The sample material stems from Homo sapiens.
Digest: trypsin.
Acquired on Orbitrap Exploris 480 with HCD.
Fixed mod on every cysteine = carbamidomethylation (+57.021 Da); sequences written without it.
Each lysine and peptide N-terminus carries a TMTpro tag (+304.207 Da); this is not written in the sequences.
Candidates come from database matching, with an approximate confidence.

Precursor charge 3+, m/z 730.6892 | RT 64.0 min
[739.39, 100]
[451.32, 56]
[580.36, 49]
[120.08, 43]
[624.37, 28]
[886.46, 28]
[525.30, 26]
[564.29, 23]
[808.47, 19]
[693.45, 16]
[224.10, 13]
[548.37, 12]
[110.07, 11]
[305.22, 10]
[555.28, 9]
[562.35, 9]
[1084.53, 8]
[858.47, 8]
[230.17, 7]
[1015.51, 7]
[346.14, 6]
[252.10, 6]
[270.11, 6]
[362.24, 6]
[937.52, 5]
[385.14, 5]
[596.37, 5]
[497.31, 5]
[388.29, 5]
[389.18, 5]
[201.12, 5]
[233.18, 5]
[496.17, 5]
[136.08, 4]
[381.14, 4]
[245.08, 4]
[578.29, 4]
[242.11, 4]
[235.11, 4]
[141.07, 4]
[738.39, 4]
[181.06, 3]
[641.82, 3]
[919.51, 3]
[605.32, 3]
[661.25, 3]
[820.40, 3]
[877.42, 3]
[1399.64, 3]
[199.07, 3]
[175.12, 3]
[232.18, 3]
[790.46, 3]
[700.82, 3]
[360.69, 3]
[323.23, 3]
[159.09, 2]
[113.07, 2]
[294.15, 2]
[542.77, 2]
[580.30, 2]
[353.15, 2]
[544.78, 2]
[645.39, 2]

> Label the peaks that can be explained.
120.08,immonium F
136.08,immonium Y
245.08,internal ED
305.22,tag ion
362.24,b1
451.32,y1
497.31,a2
525.30,b2
562.35,y2-18
580.36,y2
596.37,a3
624.37,b3
693.45,y3
739.39,b4
790.46,y4-18
808.47,y4
858.47,a5
886.46,b5
919.51,y5-18
937.52,y5
1015.51,b6
1084.53,b7-98
1399.64,b10-98

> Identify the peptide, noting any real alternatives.
GYVDFES(+79.97)AEDLEK - high, 99%